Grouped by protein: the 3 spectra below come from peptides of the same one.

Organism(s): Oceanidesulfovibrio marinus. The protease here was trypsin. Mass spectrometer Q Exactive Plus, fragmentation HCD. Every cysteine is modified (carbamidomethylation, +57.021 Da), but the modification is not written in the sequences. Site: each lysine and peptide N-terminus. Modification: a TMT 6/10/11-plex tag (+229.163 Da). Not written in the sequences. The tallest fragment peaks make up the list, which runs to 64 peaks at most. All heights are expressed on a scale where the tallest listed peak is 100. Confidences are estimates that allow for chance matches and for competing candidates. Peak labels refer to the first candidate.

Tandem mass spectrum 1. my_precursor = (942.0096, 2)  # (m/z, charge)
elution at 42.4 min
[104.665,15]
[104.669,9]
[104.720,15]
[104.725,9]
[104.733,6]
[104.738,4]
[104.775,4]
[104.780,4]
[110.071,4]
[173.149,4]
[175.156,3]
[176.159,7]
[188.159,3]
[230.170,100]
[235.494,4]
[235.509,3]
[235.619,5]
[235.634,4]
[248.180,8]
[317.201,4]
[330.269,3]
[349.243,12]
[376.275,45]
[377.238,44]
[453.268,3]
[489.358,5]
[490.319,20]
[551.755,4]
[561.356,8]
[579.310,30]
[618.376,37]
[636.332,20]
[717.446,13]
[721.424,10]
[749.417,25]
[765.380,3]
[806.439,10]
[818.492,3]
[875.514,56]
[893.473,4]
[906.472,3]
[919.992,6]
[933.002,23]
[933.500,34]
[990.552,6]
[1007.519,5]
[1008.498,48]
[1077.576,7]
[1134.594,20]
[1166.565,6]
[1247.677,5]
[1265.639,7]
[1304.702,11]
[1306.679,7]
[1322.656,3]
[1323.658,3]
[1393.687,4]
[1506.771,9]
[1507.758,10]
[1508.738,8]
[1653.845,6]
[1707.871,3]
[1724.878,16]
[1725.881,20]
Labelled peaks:
| m/z | ion |
|---|---|
| 376.275 | y1 |
| 490.319 | y2 |
| 561.356 | y3 |
| 618.376 | y4 |
| 717.446 | y5 |
| 818.492 | y6 |
| 875.514 | y7 |
| 1077.576 | y9 |
| 1134.594 | y10 |
| 1247.677 | y11 |
| 1304.702 | y12 |
| 1506.771 | y13 |
| 377.238 | b1 |
| 579.310 | b2 |
| 636.332 | b3 |
| 749.417 | b4 |
| 806.439 | b5 |
| 893.473 | b6 |
| 1008.498 | b7 |
| 1166.565 | b9 |
| 1265.639 | b10 |
| 1322.656 | b11 |
| 1393.687 | b12 |
| 349.243 | a1 |
| 721.424 | a4 |
| 933.002 | precursor-18^2+ |
| 933.500 | precursor-17^2+ |
| 230.170 | cleaved tag |
| 1323.658 | b11 M+1 |
Candidate: FW(ox)GLGSDGTVGANK, 90%

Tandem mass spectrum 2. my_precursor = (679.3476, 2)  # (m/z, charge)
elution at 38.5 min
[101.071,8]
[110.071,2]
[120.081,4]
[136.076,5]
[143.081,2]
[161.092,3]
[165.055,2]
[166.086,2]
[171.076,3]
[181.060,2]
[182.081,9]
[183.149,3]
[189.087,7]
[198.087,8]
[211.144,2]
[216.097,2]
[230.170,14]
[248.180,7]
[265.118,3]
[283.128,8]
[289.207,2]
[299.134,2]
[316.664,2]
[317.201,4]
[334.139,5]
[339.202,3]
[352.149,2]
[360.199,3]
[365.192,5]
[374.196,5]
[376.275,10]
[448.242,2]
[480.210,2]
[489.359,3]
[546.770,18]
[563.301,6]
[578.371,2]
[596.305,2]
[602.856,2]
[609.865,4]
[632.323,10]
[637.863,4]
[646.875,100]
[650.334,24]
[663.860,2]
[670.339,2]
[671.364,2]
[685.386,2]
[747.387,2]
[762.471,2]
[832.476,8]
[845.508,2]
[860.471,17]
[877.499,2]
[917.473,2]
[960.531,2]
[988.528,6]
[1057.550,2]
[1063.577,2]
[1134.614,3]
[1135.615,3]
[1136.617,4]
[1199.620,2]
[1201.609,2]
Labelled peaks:
| m/z | ion |
|---|---|
| 182.081 | y1 |
| 283.128 | y2 |
| 563.301 | b3 |
| 650.334 | b4 |
| 747.387 | b5 |
| 860.471 | b6 |
| 988.528 | b7 |
| 265.118 | y2-18 |
| 352.149 | y3-18 |
| 480.210 | y4-18 |
| 632.323 | b4-18 |
| 1057.550 | b8-18 |
| 832.476 | a6 |
| 960.531 | a7 |
| 670.339 | precursor-18^2+ |
| 339.202 | PIQ internal |
| 101.071 | immonium Q |
| 120.081 | immonium F |
| 136.076 | immonium Y |
| 230.170 | cleaved tag |
Candidate: FGESPIQSTY, 99%

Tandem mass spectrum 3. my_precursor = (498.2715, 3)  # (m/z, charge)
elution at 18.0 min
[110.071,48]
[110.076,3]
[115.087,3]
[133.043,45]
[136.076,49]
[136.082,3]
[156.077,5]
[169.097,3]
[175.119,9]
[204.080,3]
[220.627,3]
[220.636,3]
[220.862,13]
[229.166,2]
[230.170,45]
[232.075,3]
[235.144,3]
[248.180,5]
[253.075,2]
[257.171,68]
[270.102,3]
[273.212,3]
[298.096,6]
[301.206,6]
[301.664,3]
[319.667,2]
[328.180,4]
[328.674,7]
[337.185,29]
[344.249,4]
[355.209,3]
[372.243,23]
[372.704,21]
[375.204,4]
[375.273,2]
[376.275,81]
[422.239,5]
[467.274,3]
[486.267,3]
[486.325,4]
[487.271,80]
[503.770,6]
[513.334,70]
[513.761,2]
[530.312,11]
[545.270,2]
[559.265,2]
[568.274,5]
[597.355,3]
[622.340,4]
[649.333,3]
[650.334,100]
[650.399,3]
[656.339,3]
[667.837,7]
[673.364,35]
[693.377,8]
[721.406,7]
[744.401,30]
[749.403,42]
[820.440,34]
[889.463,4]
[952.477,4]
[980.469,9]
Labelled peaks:
| m/z | ion |
|---|---|
| 376.275 | y1 |
| 513.334 | y2 |
| 257.171 | y2^2+ |
| 673.364 | y3 |
| 337.185 | y3^2+ |
| 744.401 | y4 |
| 372.704 | y4^2+ |
| 422.239 | y5^2+ |
| 503.770 | y6^2+ |
| 301.206 | b1 |
| 372.243 | b2 |
| 487.271 | b3 |
| 650.334 | b4 |
| 749.403 | b5 |
| 820.440 | b6 |
| 980.469 | b7 |
| 559.265 | b8^2+ |
| 656.339 | y3-17 |
| 328.674 | y3-17^2+ |
| 273.212 | a1 |
| 344.249 | a2 |
| 622.340 | a4 |
| 721.406 | a5 |
| 952.477 | a7 |
| 204.080 | AC-28 internal |
| 232.075 | AC internal |
| 270.102 | CH-28 internal |
| 298.096 | CH internal |
| 110.071 | immonium H |
| 133.043 | immonium C(cam) |
| 136.076 | immonium Y |
| 230.170 | cleaved tag |
Candidate: AADYVACHK, 99%

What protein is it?
Pyruvate:ferredoxin oxidoreductase (nifJ, A0ABX6NC80).

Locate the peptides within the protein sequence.
FWGLGSDGTVGANK (420-433), FGESPIQSTY (468-477), AADYVACHK (481-489).

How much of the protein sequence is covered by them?
33 of 1219 residues; coverage 3%.